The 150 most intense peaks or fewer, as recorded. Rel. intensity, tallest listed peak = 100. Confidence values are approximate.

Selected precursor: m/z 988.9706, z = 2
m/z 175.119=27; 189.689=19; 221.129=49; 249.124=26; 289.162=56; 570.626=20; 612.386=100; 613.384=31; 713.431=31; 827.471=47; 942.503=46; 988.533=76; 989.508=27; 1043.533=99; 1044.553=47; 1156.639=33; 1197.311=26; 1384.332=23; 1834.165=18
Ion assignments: 175.119 (y1) | 289.162 (y2) | 612.386 (y5) | 713.431 (y6) | 827.471 (y7) | 942.503 (y8) | 1043.533 (y9) | 1156.639 (y10) | 249.124 (b2) | 221.129 (a2) | 613.384 (y5 13C)
Candidates: {"TFDDNNNLTDNTPLINR": 0.99}
Modifications: none
Chemical formula: C82H129N25O32
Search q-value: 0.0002

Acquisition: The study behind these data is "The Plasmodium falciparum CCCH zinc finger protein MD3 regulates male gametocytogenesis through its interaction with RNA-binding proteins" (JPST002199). Conditions of this sample: organism: Plasmodium falciparum. For digestion, trypsin was used. These are HCD spectra.